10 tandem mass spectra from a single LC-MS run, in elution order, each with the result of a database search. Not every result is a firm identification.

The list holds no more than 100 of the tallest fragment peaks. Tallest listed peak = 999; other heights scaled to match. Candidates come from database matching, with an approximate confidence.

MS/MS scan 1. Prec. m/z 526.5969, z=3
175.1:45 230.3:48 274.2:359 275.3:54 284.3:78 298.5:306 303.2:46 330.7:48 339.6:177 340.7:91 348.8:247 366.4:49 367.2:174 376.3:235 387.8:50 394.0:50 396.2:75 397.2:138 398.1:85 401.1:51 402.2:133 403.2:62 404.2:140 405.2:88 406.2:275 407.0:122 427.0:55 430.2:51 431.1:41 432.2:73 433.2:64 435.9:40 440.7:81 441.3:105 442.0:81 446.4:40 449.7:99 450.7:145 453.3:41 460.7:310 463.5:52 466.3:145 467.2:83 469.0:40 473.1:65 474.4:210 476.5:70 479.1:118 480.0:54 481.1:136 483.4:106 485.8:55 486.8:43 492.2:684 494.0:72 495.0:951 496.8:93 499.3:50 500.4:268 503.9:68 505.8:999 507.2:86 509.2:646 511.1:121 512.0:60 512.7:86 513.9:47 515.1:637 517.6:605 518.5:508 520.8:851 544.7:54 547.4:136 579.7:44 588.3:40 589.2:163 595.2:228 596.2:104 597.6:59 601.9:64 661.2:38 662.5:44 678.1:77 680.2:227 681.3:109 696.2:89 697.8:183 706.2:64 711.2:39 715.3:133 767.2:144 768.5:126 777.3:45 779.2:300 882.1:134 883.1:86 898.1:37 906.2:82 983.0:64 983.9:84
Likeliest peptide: (tmt)-HVETN(deam)SYDVQR
Posterior probability: 99%
Alternative assignments: none close
Modified residues: a TMT 6/10/11-plex tag on the N-terminus and deamidation on N5
Chemical formula: C64[13C]4H105N18[15N]O24
Error: +0.3 ppm
Share of listed intensity explained: 28%
Protein's organism: Homo sapiens
Marked peaks: 175.1 = y1, 298.5 = b3²⁺, 303.2 = y2, 348.8 = b4²⁺, 367.2 = b1, 397.2 = b5-H2O²⁺, 402.2 = y3, 406.2 = b5²⁺, 442.0 = y7²⁺, 449.7 = b6²⁺, 466.3 = b2, 492.2 = y8²⁺, 499.3 = y4-H2O, 520.8 = parent-H2O³⁺, 589.2 = b8²⁺, 595.2 = b3, 596.2 = b3 M+1, 680.2 = y5, 681.3 = y5 M+1, 696.2 = b4, 767.2 = y6

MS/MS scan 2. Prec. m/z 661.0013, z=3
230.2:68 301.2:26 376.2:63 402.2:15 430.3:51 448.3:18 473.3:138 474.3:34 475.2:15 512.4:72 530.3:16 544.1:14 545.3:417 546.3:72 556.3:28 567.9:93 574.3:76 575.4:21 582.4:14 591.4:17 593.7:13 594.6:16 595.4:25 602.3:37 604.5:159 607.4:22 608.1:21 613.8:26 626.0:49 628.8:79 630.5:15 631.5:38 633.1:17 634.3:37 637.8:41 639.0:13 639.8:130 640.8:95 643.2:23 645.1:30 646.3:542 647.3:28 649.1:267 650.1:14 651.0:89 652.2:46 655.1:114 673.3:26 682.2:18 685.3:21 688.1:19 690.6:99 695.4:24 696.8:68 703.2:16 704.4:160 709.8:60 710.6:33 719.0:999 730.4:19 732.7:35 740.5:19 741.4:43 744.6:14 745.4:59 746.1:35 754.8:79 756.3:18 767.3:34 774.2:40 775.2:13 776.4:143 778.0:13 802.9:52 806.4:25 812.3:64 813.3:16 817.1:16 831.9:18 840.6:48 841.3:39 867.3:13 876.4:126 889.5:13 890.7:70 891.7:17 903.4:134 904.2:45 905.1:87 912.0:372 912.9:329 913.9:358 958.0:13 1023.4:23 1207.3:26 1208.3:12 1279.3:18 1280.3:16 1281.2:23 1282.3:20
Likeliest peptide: no peptide assigned

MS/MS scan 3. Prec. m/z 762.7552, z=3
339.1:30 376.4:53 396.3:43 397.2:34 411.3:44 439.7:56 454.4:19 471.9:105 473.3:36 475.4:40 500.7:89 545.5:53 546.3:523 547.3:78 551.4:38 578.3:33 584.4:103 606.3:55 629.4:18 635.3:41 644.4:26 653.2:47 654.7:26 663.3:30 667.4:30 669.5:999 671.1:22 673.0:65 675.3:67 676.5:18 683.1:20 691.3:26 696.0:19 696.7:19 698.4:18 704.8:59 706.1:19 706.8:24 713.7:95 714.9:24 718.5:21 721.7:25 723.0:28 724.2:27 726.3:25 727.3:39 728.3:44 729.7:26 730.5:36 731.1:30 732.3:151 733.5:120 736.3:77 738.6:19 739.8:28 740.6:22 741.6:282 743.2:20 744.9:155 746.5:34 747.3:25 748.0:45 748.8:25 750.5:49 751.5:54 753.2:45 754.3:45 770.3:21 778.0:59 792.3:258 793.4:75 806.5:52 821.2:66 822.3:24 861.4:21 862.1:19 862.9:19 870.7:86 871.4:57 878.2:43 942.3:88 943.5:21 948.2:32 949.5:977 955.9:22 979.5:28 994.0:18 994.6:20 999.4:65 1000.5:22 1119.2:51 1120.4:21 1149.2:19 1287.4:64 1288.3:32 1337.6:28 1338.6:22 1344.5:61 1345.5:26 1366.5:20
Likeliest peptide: (tmt)-VGPP(ox)GPAGAP(ox)GPAGPLGEP(ox)GK(tmt)
Posterior probability: 70%
Alternative assignments: none close
Marked peaks: 471.9 = y7²⁺, 500.7 = y8²⁺, 546.3 = y3, 547.3 = y3 M+1, 584.4 = y10²⁺, 653.2 = b5, 669.5 = y12²⁺, 675.3 = y4, 704.8 = y13²⁺, 732.3 = y5, 821.2 = b7, 822.3 = b7 M+1, 870.7 = b18²⁺, 878.2 = b8, 942.3 = y7, 949.5 = b9, 999.4 = y8, 1000.5 = y8 M+1, 1287.4 = b13, 1288.3 = b13 M+1, 1337.6 = y12, 1338.6 = y12 M+1, 1344.5 = b14, 1345.5 = b14 M+1

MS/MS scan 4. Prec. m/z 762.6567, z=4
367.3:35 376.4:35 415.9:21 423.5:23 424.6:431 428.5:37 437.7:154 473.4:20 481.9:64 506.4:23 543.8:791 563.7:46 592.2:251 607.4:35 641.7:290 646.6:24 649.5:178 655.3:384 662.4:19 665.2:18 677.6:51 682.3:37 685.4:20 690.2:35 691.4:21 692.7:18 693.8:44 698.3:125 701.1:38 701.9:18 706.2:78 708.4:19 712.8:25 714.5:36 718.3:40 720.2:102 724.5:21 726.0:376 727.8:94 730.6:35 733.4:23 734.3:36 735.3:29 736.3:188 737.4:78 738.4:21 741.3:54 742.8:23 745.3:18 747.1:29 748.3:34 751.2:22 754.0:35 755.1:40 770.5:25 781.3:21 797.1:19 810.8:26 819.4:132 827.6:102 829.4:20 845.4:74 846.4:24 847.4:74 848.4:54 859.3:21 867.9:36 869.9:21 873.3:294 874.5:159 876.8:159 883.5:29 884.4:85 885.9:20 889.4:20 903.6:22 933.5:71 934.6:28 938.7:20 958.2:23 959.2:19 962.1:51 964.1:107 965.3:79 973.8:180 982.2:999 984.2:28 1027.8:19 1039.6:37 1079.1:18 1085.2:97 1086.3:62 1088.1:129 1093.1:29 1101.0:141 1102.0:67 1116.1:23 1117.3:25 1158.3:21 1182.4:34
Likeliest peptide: (tmt)-YLTEHPDPNNENIVGYN(deam)NK(tmt)K(tmt)
Posterior probability: 85%
Alternative assignments: (tmt)-YLTEHPDPNNENIVGYNN(deam)K(tmt)K(tmt) (10%)
The peaks do not settle the modification site.
Modified residues: a TMT 6/10/11-plex tag on the N-terminus, deamidation on N17, a TMT 6/10/11-plex tag on K19 and a TMT 6/10/11-plex tag on K20
Chemical formula: C127[13C]12H214N31[15N]3O42
Error: +0.3 ppm
Share of listed intensity explained: 58%
Protein's organism: Homo sapiens
Marked peaks (best match): 424.6 = y3²⁺, 437.7 = b5²⁺, 543.8 = b7²⁺, 592.2 = b8²⁺ or y6²⁺, 655.3 = y13³⁺, 726.0 = y15³⁺, 733.4 = y2, 736.3 = b4, 737.4 = b4 M+1, 819.4 = y10²⁺, 827.6 = b12²⁺, 847.4 = y3, 873.3 = b5, 876.8 = y11²⁺, 884.4 = b13²⁺, 982.2 = y13²⁺, 1085.2 = b7, 1086.3 = b7 M+1, 1088.1 = y15²⁺, 1101.0 = b17²⁺

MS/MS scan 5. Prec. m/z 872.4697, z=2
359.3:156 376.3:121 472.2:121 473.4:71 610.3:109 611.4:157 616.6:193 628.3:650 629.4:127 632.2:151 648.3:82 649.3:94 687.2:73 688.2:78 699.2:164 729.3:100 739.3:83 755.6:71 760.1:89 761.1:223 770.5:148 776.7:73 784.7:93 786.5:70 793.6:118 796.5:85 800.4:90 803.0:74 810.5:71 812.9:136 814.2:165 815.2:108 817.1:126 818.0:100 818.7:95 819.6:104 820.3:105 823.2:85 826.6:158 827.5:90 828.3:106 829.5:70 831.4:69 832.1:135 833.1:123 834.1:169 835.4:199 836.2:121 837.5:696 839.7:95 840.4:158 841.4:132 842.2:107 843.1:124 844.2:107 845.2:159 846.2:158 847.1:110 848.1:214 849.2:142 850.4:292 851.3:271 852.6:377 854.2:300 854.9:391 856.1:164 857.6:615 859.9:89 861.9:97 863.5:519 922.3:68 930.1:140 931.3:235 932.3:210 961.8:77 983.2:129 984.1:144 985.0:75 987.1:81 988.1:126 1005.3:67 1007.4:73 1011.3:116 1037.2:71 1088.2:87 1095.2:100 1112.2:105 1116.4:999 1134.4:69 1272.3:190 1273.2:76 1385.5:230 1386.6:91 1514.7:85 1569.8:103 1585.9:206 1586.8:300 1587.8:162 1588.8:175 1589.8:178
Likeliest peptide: (tmt)-ELC(cam)QGLGQ(deam)PGSVLR
Posterior probability: 75%
Alternative assignments: (tmt)-ELC(cam)Q(deam)GLGQPGSVLR (20%)
The peaks do not settle the modification site.
Protein's organism: Homo sapiens
Marked peaks (best match): 472.2 = b2, 610.3 = y6-H2O, 628.3 = y6, 629.4 = y6 M+1, 632.2 = b3, 760.1 = b4, 814.2 = y8, 815.2 = y8 M+1, 817.1 = b5, 863.5 = parent-H2O²⁺, 1116.4 = b8, 1272.3 = y12, 1273.2 = y12 M+1, 1385.5 = y13, 1386.6 = y13 M+1, 1569.8 = b13

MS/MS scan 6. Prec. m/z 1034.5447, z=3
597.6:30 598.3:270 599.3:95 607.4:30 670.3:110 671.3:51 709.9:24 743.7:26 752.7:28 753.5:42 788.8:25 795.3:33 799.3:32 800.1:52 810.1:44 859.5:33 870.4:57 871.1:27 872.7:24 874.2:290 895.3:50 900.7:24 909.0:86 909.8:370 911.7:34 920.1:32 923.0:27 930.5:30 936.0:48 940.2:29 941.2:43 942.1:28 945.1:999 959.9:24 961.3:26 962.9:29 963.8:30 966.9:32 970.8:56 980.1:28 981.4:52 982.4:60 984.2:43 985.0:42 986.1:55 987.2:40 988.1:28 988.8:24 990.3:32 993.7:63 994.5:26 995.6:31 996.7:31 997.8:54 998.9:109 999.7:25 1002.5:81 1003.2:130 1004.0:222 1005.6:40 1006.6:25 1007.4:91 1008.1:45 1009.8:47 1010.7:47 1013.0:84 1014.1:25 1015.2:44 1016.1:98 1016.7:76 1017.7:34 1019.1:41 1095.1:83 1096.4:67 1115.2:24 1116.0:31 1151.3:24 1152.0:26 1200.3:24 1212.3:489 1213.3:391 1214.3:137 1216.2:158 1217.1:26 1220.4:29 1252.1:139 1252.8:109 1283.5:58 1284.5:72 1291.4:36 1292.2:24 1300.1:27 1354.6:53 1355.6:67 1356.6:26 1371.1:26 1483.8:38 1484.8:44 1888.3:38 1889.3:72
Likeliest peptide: (tmt)-RPDPEAEAPPAGSIEAAPSSAAEPVIVSR picked at isotope +1
Posterior probability: 99%
Alternative assignments: none close
Modified residues: a TMT 6/10/11-plex tag on the N-terminus
Chemical formula: C131[13C]4H219N36[15N]O46
Share of listed intensity explained: 51%
Protein's organism: Homo sapiens
Marked peaks: 598.3 = b3, 599.3 = b3 M+1, 670.3 = y6, 671.3 = y6 M+1, 870.4 = y8, 874.2 = b15²⁺, 895.3 = b6, 909.8 = b16²⁺, 945.1 = b17²⁺, 1003.2 = y21²⁺, 1007.4 = b7-NH3, 1116.0 = b21²⁺, 1212.3 = y12, 1213.3 = y12 M+1, 1216.2 = b23²⁺, 1252.1 = y26²⁺, 1354.6 = y14, 1483.8 = y15, 1484.8 = y15 M+1

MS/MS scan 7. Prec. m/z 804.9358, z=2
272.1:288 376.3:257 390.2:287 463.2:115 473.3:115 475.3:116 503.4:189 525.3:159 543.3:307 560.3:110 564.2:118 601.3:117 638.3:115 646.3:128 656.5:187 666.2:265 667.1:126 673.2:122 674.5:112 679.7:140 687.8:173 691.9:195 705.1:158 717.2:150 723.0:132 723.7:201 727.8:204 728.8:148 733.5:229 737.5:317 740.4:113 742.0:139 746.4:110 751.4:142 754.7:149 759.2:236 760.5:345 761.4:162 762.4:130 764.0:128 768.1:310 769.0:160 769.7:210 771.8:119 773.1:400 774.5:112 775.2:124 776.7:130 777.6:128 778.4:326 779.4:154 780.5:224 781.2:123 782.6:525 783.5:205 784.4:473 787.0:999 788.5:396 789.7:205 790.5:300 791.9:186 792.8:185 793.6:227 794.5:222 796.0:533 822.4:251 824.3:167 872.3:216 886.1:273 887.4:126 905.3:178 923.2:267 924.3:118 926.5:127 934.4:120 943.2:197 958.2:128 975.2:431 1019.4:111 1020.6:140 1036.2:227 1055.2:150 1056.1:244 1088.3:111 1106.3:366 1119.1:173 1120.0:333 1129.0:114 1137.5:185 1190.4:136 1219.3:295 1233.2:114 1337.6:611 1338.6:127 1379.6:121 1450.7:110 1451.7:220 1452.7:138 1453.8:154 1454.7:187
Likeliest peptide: (tmt)-C(cam)LYASVLTAQ(deam)PR
Posterior probability: 98%
Alternative assignments: none close
Modified residues: a TMT 6/10/11-plex tag on the N-terminus, carbamidomethylation on C1 and deamidation on Q10
Chemical formula: C68[13C]4H118N17[15N]O21S
Error: +1.6 ppm
Share of listed intensity explained: 22%
Protein's organism: Homo sapiens
Marked peaks: 272.1 = y2, 390.2 = b1, 475.3 = a2, 503.4 = b2, 638.3 = a3, 666.2 = b3, 667.1 = b3 M+1, 737.5 = b4, 796.0 = parent-H2O²⁺, 824.3 = b5, 872.3 = y8, 905.3 = b6-H2O, 923.2 = b6, 924.3 = b6 M+1, 943.2 = y9, 1106.3 = y10, 1137.5 = b8, 1337.6 = b10, 1338.6 = b10 M+1

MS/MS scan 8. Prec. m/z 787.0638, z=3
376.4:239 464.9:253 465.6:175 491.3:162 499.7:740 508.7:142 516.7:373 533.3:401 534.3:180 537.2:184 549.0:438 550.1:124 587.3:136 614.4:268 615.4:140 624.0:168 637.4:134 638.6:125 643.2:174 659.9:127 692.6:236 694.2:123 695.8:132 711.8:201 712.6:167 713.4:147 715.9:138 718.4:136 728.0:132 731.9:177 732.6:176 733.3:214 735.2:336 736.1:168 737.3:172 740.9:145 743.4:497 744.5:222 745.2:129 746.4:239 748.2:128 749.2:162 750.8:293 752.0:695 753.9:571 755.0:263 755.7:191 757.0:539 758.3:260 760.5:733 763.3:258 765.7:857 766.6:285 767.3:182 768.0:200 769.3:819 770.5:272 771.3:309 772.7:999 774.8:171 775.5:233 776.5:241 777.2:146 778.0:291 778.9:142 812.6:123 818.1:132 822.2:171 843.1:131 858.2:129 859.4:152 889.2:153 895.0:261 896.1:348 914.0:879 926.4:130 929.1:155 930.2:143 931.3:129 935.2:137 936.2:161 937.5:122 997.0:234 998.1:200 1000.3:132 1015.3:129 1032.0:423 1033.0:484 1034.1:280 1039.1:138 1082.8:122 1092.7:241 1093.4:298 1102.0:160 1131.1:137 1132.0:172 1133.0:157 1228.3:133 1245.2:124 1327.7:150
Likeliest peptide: (tmt)-AITVENASVLVHC(cam)SDGWDR picked at isotope +1
Posterior probability: 50%
Alternative assignments: (tmt)-AITVEN(deam)ASVLVHC(cam)SDGWDR (5%)
Either deamidation, or the instrument picked a heavier isotope.
Marked peaks (best match): 516.7 = y8²⁺, 533.3 = y4, 534.3 = y4 M+1, 549.0 = b9-H2O²⁺, 614.4 = b4 or b10²⁺, 715.9 = y12²⁺, 732.6 = b12²⁺, 735.2 = y6, 736.1 = y6 M+1, 743.4 = b5, 744.5 = b5 M+1, 812.6 = b13²⁺, 1092.7 = b18²⁺

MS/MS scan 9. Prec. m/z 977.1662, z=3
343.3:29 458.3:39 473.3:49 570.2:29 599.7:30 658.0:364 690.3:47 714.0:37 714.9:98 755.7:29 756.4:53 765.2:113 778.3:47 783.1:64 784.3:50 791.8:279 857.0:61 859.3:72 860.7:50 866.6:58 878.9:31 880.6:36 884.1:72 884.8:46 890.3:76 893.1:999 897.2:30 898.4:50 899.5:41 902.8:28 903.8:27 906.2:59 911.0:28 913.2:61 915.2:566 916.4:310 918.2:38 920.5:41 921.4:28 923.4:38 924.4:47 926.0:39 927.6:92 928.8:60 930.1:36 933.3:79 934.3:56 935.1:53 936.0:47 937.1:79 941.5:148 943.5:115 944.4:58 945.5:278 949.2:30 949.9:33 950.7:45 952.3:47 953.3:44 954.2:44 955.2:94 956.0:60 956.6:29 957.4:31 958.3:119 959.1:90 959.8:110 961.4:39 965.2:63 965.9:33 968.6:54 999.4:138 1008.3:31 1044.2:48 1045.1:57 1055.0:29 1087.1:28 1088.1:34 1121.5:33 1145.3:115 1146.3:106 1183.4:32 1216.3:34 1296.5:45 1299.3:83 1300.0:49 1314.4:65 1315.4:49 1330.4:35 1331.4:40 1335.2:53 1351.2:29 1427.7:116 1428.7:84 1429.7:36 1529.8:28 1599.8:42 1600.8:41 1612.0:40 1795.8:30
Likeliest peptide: (tmt)-GDEEAQVENLITANATEPQK(tmt)AEN
Posterior probability: 99%
Alternative assignments: none close
Modified residues: a TMT 6/10/11-plex tag on the N-terminus and a TMT 6/10/11-plex tag on K20
Chemical formula: C117[13C]8H203N31[15N]2O47
Error: +1.7 ppm
Share of listed intensity explained: 49%
Protein's organism: Homo sapiens
Marked peaks: 658.0 = b10²⁺, 690.3 = y4, 765.2 = b12²⁺, 791.8 = b13-H2O²⁺ or b13-NH3²⁺, 859.3 = b6, 893.1 = b15²⁺, 898.4 = y6-NH3, 915.2 = y6, 916.4 = y6 M+1, 943.5 = b16²⁺, 958.3 = b7, 999.4 = b17-H2O²⁺ or b17-NH3²⁺, 1145.3 = y8, 1183.4 = b9-H2O, 1296.5 = b10-H2O, 1299.3 = b20²⁺, 1314.4 = b10, 1315.4 = b10 M+1, 1330.4 = y10, 1427.7 = b11, 1428.7 = b11 M+1, 1599.8 = b13, 1600.8 = b13 M+1

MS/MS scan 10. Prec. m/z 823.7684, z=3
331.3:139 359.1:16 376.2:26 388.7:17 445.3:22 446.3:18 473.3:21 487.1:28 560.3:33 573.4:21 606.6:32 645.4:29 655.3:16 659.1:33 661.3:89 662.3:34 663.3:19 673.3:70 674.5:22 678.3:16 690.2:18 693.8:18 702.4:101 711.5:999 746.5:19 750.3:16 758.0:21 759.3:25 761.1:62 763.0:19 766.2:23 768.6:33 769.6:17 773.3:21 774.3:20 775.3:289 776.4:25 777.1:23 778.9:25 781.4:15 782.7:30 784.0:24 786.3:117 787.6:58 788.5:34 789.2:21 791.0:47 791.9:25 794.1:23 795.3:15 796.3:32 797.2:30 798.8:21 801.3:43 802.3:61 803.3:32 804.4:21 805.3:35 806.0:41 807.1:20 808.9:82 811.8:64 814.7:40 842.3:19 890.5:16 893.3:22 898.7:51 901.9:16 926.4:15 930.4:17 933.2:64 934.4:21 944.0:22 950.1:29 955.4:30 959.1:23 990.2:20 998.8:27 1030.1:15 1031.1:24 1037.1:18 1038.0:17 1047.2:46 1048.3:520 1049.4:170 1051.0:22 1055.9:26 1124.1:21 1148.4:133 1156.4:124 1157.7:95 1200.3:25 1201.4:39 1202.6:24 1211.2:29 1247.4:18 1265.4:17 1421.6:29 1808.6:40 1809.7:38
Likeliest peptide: (tmt)-ENSLLFDPLSSSSSN(deam)K(tmt)ER
Posterior probability: 98%
Alternative assignments: none close
Modified residues: a TMT 6/10/11-plex tag on the N-terminus, deamidation on N15 and a TMT 6/10/11-plex tag on K16
Chemical formula: C100[13C]8H175N25[15N]2O38
Error: +1.3 ppm
Share of listed intensity explained: 50%
Protein's organism: Homo sapiens
Marked peaks: 331.3 = y3²⁺, 473.3 = b2, 560.3 = b3, 661.3 = y3, 662.3 = y3 M+1, 702.4 = y11-H2O²⁺, 711.5 = y11²⁺, 759.3 = y4-NH3, 786.3 = b5, 898.7 = y14²⁺, 955.4 = y15²⁺, 998.8 = y16²⁺, 1048.3 = b7, 1049.4 = b7 M+1, 1055.9 = y17²⁺, 1148.4 = b17²⁺, 1421.6 = y11, 1808.6 = b15, 1809.7 = b15 M+1

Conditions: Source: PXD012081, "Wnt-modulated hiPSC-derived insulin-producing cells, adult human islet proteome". Organism of origin: Homo sapiens. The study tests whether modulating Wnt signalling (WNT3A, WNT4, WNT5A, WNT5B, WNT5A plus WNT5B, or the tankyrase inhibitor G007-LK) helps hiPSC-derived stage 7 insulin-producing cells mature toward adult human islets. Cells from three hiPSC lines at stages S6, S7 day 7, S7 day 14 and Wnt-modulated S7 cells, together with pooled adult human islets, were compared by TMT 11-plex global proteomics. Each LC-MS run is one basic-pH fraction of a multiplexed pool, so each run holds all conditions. Sample details: run type: fraction series; material: hiPSC-derived pancreatic endocrine cells and adult pancreatic islets (mixed in TMT pool); extract: basic pH reversed-phase peptide fraction. The digesting enzyme was trypsin. The instrument was Orbitrap Fusion, and the fragmentation method was CID. Fragment masses are of low resolution, good to about 0.5 m/z.